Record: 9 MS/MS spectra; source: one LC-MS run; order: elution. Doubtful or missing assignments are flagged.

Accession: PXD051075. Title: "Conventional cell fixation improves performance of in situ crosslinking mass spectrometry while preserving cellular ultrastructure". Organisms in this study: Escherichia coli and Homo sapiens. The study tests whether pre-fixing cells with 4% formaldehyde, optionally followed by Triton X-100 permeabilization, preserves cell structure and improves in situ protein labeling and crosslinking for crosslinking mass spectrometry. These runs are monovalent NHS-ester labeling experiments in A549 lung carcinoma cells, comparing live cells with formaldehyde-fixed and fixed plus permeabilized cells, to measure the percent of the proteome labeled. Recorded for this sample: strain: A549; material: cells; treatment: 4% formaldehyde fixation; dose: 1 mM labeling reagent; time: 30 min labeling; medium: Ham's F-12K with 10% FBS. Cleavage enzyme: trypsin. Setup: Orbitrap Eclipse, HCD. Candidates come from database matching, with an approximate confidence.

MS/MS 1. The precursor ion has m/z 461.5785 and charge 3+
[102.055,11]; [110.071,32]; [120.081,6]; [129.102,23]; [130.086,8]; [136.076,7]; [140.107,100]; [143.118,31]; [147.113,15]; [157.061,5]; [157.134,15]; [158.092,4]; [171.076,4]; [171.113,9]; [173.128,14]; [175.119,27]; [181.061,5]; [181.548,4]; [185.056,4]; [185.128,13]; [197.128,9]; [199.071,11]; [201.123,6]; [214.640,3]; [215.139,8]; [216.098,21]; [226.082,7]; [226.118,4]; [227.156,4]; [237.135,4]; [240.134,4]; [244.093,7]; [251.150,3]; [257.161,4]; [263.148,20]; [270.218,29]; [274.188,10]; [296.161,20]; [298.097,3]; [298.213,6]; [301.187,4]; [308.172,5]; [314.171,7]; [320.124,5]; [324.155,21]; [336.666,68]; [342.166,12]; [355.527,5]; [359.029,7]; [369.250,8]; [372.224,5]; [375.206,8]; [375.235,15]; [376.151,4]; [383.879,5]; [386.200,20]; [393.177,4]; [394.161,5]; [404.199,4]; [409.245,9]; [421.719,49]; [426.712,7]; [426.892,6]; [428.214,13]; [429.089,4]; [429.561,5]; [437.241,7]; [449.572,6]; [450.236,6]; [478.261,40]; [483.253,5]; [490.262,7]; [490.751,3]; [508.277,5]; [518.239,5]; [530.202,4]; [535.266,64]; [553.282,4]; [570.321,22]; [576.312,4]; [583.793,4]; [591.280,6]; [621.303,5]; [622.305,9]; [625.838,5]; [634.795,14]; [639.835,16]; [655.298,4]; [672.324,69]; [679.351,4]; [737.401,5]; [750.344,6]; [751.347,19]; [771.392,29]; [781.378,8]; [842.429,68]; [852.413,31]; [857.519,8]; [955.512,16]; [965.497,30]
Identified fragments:
m/z 102.055: immonium E
m/z 110.071: immonium H
m/z 143.118: int. AV-CO
m/z 157.134: int. IA-CO
m/z 158.092: y1-NH3
m/z 171.113: int. AV
m/z 173.128: int. TV-CO
m/z 175.119: y1
m/z 185.128: int. IA
m/z 201.123: int. TV
m/z 216.098: a2
m/z 226.082: b2-H2O
m/z 237.135: int. VH
m/z 244.093: b2
m/z 257.161: y2-NH3
m/z 270.218: int. K(prop)I-CO
m/z 274.188: y2
m/z 296.161: int. EK(prop)-H2O
m/z 298.097: int. HC(cam)
m/z 298.213: int. K(prop)I
m/z 308.172: int. AVH
m/z 314.171: int. EK(prop)
m/z 336.666: y5++
m/z 369.250: int. K(prop)IA
m/z 375.235: y3
m/z 386.200: y6++
m/z 421.719: y7++
m/z 428.214: b3
m/z 478.261: y8++
m/z 518.239: y4-NH3
m/z 535.266: y4
m/z 570.321: y9++
m/z 625.838: y10-H2O++
m/z 655.298: y5-NH3
m/z 672.324: y5
m/z 771.392: y6
m/z 842.429: y7
m/z 955.512: y8
Best candidate: NEK(prop)IAVHC(cam)TVR (90%)
Mods: propionylation on K3 and carbamidomethylation on C8; Monoisotopic mass: 1381.7136 Da; Species: Homo sapiens

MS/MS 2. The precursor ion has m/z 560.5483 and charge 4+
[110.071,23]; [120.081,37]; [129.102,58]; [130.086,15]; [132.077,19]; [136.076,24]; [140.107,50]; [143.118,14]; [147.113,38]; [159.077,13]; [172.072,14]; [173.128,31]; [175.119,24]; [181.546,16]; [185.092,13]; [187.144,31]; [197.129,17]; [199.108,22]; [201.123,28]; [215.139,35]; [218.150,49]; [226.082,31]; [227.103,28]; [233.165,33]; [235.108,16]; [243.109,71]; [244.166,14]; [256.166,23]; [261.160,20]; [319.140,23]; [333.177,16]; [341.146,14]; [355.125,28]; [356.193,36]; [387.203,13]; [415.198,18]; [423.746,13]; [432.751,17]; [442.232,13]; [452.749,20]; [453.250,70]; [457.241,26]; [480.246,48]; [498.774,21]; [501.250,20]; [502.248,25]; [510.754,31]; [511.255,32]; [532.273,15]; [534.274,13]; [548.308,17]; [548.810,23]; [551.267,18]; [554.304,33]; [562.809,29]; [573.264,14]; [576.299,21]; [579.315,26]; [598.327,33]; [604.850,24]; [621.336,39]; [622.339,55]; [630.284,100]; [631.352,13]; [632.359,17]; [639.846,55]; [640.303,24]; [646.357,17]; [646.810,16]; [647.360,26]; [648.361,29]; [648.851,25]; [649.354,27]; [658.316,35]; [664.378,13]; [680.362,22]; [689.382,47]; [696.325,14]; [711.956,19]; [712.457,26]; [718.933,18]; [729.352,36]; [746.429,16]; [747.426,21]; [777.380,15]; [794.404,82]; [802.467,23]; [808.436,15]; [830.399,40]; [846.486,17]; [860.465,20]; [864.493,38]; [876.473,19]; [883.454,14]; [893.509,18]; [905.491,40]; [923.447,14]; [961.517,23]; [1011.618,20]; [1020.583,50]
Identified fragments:
m/z 110.071: immonium H
m/z 129.102: y1-H2O
m/z 130.086: y1-NH3
m/z 136.076: immonium Y
m/z 147.113: y1
m/z 423.746: b7-H2O++
m/z 432.751: b7++
m/z 562.809: b9++
m/z 573.264: y5
m/z 598.327: b10++
m/z 630.284: y6
m/z 639.846: b11-H2O++
m/z 648.851: b11++
m/z 649.354: b11++ isotope
m/z 664.378: b5
m/z 729.352: y7
m/z 830.399: y8
m/z 846.486: b7-H2O
m/z 864.493: b7
Best candidate: K(prop)GTK(prop)HLSPYATLTVGDSSHK (70%); else (prop)-KGTK(prop)HLSPYATLTVGDSSHK (10%)
Same sequence; the site is what is uncertain.
Species: Homo sapiens

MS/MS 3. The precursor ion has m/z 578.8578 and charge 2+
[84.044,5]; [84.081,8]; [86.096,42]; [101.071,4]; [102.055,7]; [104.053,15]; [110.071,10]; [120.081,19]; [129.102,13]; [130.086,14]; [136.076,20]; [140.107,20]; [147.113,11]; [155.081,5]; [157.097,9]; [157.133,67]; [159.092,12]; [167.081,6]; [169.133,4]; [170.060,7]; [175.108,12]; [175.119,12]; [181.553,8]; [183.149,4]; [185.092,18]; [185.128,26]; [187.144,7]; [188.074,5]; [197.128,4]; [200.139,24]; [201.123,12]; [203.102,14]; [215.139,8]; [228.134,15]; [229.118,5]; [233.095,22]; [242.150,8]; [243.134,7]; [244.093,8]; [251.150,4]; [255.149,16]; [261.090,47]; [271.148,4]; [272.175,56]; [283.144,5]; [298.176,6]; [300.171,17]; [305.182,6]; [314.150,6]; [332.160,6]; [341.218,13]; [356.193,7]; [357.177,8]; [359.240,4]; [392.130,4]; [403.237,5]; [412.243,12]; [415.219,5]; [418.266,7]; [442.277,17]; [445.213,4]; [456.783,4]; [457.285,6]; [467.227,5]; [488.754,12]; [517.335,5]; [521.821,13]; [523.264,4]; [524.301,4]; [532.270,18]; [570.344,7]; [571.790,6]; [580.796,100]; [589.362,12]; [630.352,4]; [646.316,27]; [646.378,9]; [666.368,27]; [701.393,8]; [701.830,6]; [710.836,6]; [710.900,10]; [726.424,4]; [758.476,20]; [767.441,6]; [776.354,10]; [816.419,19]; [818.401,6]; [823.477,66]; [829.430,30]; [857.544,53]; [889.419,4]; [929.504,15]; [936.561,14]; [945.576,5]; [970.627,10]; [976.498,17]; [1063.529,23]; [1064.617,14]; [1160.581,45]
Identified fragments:
m/z 84.081: immonium K-NH3
m/z 86.096: immonium L/I
m/z 129.102: y1-H2O
m/z 130.086: y1-NH3
m/z 147.113: y1
m/z 159.092: immonium W
m/z 272.175: a2
m/z 300.171: b2
m/z 305.182: y3
m/z 418.266: y4
m/z 517.335: y5
m/z 570.344: parent-NH3++
m/z 758.476: y7
m/z 857.544: y8
m/z 970.627: y9
Best candidate: WIVGK(prop)VIGTK (75%)

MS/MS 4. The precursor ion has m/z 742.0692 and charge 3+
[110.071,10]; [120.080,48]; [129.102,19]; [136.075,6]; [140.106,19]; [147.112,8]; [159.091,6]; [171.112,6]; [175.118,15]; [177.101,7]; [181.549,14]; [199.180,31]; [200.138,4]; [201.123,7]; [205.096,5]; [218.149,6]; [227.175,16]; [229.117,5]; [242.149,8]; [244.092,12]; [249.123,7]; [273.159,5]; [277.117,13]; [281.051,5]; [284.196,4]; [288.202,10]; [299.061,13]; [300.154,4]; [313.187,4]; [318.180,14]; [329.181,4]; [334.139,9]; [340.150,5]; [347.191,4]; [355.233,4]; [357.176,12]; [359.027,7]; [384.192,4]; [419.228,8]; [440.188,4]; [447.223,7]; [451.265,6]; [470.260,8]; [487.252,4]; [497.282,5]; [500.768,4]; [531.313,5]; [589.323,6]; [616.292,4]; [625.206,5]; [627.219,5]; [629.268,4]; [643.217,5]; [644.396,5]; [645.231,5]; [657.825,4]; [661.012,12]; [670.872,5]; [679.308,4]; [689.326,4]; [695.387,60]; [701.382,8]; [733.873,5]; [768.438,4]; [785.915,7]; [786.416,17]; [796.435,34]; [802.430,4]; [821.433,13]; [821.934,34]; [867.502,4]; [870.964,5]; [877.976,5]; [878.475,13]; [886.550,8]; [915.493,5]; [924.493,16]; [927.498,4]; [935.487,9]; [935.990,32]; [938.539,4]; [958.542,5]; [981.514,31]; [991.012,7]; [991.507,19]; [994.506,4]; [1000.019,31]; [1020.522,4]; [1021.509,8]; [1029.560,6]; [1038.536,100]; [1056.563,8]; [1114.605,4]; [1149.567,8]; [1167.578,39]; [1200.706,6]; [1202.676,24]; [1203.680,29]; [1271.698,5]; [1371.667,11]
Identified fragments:
m/z 110.071: immonium H
m/z 120.080: immonium F
m/z 129.102: y1-H2O
m/z 147.112: y1
m/z 199.180: a2
m/z 200.138: y2-H2O
m/z 201.123: y2-NH3
m/z 218.149: y2
m/z 227.175: b2
m/z 300.154: int. DIA
m/z 329.181: y3-H2O
m/z 347.191: y3
m/z 355.233: b3
m/z 357.176: int. LQD
m/z 470.260: b4
m/z 531.313: y4
m/z 644.396: y5
m/z 785.915: y14++
m/z 821.433: y15++
m/z 877.976: y16++
m/z 935.487: y17++
m/z 991.012: y18-NH3++
m/z 1202.676: y10
m/z 1203.680: y10 isotope
Best candidate: ILQDIASGSHPFSQVLK(prop)EAK (75%)

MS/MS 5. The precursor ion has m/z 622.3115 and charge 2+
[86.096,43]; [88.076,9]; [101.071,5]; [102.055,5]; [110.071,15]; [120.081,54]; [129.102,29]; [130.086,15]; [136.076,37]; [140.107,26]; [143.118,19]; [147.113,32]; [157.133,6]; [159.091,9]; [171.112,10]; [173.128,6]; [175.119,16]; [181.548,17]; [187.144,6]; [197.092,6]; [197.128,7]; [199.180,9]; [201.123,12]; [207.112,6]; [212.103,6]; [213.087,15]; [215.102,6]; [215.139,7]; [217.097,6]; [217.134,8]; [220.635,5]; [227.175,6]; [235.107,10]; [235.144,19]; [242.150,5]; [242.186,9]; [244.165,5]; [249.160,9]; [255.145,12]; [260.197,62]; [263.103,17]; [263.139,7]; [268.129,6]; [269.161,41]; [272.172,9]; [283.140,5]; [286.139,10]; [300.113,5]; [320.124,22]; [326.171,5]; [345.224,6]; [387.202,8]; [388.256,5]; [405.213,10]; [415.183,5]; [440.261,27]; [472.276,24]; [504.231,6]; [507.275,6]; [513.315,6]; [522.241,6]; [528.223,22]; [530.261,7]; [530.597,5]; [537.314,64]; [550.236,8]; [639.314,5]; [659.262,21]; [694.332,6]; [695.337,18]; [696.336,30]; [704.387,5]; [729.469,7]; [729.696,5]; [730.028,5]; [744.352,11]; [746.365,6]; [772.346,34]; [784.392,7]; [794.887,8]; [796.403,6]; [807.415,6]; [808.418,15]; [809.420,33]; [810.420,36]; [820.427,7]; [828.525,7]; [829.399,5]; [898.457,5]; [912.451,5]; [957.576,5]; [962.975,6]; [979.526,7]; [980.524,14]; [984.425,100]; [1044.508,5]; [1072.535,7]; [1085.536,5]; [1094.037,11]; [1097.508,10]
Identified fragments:
m/z 86.096: immonium L/I
m/z 129.102: y1-H2O
m/z 130.086: y1-NH3
m/z 147.113: y1
m/z 242.186: y2-H2O
m/z 260.197: y2
m/z 300.113: b2
m/z 326.171: int. IPD
m/z 472.276: y4
m/z 528.223: b4
m/z 659.262: b5
m/z 744.352: a6
m/z 772.346: b6
m/z 984.425: b8
m/z 1097.508: b9
Best candidate: C(pyrocam)RLDMIPDLK (75%)

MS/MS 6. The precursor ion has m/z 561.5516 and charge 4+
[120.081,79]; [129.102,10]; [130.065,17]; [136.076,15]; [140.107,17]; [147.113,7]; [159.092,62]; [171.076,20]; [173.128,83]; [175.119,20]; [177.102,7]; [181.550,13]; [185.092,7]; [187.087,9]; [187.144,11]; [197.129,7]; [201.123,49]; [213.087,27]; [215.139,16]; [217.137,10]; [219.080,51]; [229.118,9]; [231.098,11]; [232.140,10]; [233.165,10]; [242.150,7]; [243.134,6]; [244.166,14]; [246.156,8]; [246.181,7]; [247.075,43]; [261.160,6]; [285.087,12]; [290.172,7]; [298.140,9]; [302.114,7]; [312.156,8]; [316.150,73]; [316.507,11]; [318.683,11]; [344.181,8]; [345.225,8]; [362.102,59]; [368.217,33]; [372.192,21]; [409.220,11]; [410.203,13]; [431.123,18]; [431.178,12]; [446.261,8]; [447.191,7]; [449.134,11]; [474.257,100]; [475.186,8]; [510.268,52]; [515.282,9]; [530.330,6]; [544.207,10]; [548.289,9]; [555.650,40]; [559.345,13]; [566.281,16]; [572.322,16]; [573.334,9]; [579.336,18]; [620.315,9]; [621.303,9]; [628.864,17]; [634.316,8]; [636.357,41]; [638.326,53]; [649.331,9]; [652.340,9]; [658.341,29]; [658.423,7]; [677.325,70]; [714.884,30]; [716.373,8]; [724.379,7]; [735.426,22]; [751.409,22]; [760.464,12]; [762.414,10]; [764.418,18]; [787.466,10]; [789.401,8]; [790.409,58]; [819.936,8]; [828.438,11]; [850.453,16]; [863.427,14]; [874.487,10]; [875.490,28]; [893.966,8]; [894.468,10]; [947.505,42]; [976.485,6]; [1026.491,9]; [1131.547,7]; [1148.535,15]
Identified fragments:
m/z 136.076: immonium Y
m/z 175.119: y1
m/z 187.144: a2
m/z 197.129: b2-H2O
m/z 215.139: b2
m/z 344.181: b3
m/z 566.281: y9++
m/z 649.331: y10-H2O++
m/z 652.340: y5
m/z 658.341: y10++
m/z 714.884: y11++
m/z 764.418: y12++
m/z 789.401: y6
m/z 819.936: y13-NH3++
m/z 893.966: y14++
m/z 894.468: y14++ isotope
m/z 1131.547: y9
Best candidate: ITELMQVLK(prop)DLNHGKYER (40%)

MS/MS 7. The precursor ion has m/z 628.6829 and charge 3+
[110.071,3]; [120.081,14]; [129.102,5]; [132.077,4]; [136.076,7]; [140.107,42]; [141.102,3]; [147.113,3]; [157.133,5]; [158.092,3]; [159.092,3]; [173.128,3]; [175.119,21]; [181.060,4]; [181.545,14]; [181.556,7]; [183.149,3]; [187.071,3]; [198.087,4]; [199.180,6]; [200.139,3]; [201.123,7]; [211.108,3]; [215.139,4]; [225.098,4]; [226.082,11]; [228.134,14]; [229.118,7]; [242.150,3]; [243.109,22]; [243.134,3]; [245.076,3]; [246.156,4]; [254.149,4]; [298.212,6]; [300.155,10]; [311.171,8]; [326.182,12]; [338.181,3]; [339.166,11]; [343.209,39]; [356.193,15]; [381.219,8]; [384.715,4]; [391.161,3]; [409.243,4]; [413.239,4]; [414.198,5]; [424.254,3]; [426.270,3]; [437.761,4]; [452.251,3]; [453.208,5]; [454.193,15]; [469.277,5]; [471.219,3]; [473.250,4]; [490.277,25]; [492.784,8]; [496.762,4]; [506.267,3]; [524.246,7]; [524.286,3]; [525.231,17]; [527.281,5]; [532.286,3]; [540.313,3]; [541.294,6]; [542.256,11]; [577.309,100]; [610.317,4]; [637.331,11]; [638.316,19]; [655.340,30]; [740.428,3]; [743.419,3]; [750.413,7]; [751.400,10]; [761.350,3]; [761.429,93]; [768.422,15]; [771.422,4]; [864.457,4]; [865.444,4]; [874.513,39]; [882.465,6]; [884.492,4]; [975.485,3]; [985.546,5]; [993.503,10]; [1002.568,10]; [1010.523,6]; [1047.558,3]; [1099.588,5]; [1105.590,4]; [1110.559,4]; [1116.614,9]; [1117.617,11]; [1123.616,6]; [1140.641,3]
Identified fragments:
m/z 120.081: immonium F
m/z 158.092: y1-NH3
m/z 175.119: y1
m/z 187.071: int. DA
m/z 200.139: int. NL-CO
m/z 201.123: int. LD-CO
m/z 225.098: b2-H2O
m/z 226.082: b2-NH3
m/z 228.134: int. NL
m/z 229.118: int. LD
m/z 242.150: int. QL
m/z 243.109: b2
m/z 246.156: y2
m/z 298.212: int. LK(prop)
m/z 300.155: int. LDA
m/z 326.182: y3-NH3
m/z 338.181: b3-H2O
m/z 339.166: b3-NH3
m/z 343.209: y3
m/z 356.193: b3
m/z 381.219: y6++
m/z 413.239: int. LDAL
m/z 414.198: int. NLDA
m/z 426.270: int. QLK(prop)
m/z 437.761: y7++
m/z 453.208: b4-H2O
m/z 454.193: b4-NH3
m/z 469.277: int. LLNQ
m/z 471.219: b4
m/z 473.250: y4-NH3
m/z 490.277: y4
m/z 492.784: y8-H2O++
m/z 524.246: b5-H2O
m/z 525.231: b5-NH3
m/z 540.313: int. NQLK(prop)
m/z 542.256: b5
m/z 577.309: y5
m/z 637.331: b6-H2O
m/z 638.316: b6-NH3
m/z 655.340: b6
m/z 740.428: a7
m/z 743.419: y6-H2O
m/z 750.413: b7-H2O
m/z 751.400: b7-NH3
m/z 761.429: y6
m/z 768.422: b7
m/z 771.422: b13++
m/z 864.457: b8-H2O
m/z 865.444: b8-NH3
m/z 874.513: y7
m/z 882.465: b8
m/z 985.546: y8-NH3
m/z 993.503: b9-NH3
m/z 1002.568: y8
m/z 1010.523: b9
m/z 1099.588: y9-NH3
m/z 1105.590: b10-H2O
m/z 1116.614: y9
m/z 1117.617: y9 isotope
m/z 1123.616: b10
Best candidate: QNLDALLNQLK(prop)SFPAR (90%)
Mods: propionylation on K11; Monoisotopic mass: 1883.0265 Da; Species: Homo sapiens

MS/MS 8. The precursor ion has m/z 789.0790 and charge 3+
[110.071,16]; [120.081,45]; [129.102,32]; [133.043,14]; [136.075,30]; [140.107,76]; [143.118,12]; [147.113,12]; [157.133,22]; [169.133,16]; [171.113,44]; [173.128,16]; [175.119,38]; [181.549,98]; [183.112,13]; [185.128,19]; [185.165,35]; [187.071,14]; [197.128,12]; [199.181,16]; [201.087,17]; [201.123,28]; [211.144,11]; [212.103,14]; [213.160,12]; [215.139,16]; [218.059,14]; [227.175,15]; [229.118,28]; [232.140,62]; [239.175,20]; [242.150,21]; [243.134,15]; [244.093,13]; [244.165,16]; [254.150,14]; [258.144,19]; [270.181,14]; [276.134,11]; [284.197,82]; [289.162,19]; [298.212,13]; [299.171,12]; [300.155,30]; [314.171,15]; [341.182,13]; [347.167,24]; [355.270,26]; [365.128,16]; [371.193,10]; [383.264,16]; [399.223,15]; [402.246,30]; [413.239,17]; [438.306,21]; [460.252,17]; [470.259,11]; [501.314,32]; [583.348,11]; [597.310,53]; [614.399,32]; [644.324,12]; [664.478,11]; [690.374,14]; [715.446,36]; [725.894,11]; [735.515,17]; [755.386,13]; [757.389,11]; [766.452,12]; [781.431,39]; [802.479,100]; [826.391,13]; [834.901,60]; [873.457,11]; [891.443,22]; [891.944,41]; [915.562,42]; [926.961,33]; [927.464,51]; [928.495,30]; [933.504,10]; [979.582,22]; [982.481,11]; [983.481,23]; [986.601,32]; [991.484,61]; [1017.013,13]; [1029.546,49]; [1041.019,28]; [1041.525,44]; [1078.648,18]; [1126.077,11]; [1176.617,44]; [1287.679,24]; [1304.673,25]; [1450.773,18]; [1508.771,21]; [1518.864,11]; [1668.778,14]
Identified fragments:
m/z 110.071: immonium H
m/z 120.081: immonium F
m/z 133.043: immonium C(cam)
m/z 143.118: a2
m/z 171.113: b2
m/z 175.119: y1
m/z 232.140: y2
m/z 270.181: int. GLV
m/z 284.197: b3
m/z 300.155: int. VEA
m/z 314.171: int. EAL
m/z 347.167: y3
m/z 355.270: a4
m/z 365.128: int. C(cam)GF
m/z 383.264: b4
m/z 399.223: int. GLVE
m/z 413.239: int. LVEA
m/z 460.252: y4
m/z 583.348: b6
m/z 597.310: y5
m/z 644.324: y10-NH3++
m/z 781.431: y6
m/z 826.391: y13-NH3++
m/z 834.901: y13++
m/z 891.443: y14++
m/z 891.944: y14++ isotope
m/z 926.961: y15++
m/z 927.464: y15++ isotope
m/z 928.495: y7
m/z 982.481: y16-H2O++
m/z 991.484: y16++
m/z 1029.546: y8
m/z 1041.019: y17++
m/z 1041.525: y17++ isotope
m/z 1126.077: y19++
m/z 1176.617: y9
m/z 1304.673: y10
m/z 1508.771: y12
Best candidate: IGLVEALC(cam)GFQFTFK(prop)HLDGR with an M+1 precursor (90%)
Mods: carbamidomethylation on C8 and propionylation on K15; Monoisotopic mass: 2363.2096 Da; Species: Homo sapiens

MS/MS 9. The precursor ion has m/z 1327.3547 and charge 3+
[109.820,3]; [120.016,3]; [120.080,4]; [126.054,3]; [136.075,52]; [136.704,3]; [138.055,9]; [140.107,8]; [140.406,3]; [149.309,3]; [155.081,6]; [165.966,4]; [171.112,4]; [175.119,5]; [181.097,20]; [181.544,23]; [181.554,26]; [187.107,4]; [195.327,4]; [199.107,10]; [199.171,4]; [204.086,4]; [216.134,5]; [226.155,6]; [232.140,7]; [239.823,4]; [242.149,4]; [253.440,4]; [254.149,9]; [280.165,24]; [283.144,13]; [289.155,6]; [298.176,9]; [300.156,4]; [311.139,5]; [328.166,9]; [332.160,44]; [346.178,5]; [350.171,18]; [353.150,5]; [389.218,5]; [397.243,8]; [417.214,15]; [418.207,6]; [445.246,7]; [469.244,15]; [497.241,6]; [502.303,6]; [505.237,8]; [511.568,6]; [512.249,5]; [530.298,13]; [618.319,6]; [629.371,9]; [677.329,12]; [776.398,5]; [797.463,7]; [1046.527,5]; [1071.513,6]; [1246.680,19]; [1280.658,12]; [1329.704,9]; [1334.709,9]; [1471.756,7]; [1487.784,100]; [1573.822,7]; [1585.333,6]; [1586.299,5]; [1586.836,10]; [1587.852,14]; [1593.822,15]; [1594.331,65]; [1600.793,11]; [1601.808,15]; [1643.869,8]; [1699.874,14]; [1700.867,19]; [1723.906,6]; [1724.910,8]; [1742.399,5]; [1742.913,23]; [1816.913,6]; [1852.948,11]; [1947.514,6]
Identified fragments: no ion series assigned
Best candidate: unknown